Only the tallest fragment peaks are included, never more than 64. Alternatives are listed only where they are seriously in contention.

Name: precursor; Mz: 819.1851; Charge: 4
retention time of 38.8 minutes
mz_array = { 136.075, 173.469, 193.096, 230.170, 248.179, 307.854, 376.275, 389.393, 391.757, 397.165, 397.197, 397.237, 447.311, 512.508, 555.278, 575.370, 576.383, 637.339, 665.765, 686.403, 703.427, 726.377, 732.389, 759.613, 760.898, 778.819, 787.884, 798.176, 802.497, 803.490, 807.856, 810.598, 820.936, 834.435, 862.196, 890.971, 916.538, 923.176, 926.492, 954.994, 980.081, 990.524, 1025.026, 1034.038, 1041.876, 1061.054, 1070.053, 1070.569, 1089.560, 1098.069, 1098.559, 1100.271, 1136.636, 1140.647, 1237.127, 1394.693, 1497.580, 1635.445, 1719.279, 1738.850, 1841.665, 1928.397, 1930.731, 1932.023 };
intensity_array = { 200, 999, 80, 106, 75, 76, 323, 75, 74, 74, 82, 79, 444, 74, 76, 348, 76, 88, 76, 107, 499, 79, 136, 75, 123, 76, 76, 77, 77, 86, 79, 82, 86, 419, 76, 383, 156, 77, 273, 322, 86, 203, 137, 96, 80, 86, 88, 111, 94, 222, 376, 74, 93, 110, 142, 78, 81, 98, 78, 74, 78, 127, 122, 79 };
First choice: (+229.16)-GPTASLDAVVGHEGFLAGASAGYNVQQAK(+229.16) 0.98
Error: -2.5 ppm
Matched intensity: 50%
Cleavages seen: 17 of 28
Protein match: Mitochondrial outer membrane protein porin (CTHT_0063120, G0SEB1)
Taxon: Chaetomium thermophilum
Identified fragments: 136.075 [imm. Y]; 230.170 [intact tag]; 376.275 [y1]; 447.311 [y2]; 575.370 [y3]; 686.403 [y4-NH3]; 703.427 [y4]; 732.389 [b13 2+]; 760.898 [b14 2+]; 802.497 [y5]; 834.435 [b15 2+]; 890.971 [b16 2+]; 916.538 [y6]; 926.492 [b17 2+]; 954.994 [b18 2+]; 990.524 [b19 2+]; 1025.026 [b20-H2O 2+]; 1034.038 [b20 2+]; 1098.069 [b22 2+]; 1136.636 [y8]; 1140.647 [b10]

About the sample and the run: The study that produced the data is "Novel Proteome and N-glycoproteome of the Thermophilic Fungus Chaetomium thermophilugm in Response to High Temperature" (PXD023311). The material is from Thermochaetoides thermophila. The sample: strain: CGMCC 3.17990; material: mycelium; medium: CCM medium; time: 3 days growth; temperature: 30, 50 and 55 °C mixed in one TMT set; fraction: 10. The enzyme used for digestion was trypsin. Instrument: Q Exactive Plus, HCD.